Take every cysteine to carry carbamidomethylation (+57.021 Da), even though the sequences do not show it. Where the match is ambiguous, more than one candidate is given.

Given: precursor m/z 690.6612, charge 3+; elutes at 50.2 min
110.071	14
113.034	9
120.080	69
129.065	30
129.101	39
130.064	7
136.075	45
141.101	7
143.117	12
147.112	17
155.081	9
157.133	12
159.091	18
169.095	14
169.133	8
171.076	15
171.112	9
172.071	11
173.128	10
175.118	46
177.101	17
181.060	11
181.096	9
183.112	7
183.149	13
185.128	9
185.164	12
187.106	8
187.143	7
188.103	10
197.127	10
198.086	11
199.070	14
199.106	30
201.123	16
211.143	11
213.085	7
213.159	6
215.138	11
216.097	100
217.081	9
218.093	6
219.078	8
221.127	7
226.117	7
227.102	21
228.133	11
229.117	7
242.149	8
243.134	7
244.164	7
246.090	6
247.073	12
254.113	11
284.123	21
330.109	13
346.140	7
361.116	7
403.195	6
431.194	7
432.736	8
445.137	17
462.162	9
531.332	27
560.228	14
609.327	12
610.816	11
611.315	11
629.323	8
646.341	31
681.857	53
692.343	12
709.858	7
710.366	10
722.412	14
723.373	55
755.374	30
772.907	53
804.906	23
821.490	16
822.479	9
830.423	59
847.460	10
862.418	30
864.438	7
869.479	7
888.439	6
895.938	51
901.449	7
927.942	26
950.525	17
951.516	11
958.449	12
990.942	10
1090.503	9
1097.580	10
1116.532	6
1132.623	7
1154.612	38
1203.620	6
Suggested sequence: TNMDVM[+15.9949]AALNEAFDTVRR
Match probability: 0.99
Modified residues: oxidation on M6 | Formula: C85H140N26O30S2 | Monoisotopic mass: 2068.9670 Da | Matched intensity: 47% | Backbone bonds with an ion: 10 of 17 | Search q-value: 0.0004 | Neutral mass: 2068.962 Da
Peak identities:
mz,ion
120.080,immonium F
175.118,y1
188.103,a2
198.086,b2-H2O
199.070,b2-NH3
216.097,b2
330.109,b3-NH3
346.140,internal-MDV
361.116,internal-NMD
403.195,internal-M[+15.9949]AAL
432.736,y7^2+
445.137,b4-NH3
462.162,b4
531.332,y4
610.816,y10^2+
611.315,y10^2+ M+1
646.341,y11^2+
681.857,y12^2+
723.373,y13-CH4SO^2+
755.374,y13^2+
772.907,y14-CH4SO^2+
804.906,y14^2+
830.423,y15-CH4SO^2+
862.418,y15^2+
895.938,y16-CH4SO^2+
927.942,y16^2+

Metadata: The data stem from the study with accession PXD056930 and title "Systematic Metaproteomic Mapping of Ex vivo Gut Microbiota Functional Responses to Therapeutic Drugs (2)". Recorded for this sample: organism: human gut metagenome; material: feces (ex vivo cultured gut microbiota). Proteins were digested with trypsin. Mass spectrometer Orbitrap Exploris 480, fragmentation HCD.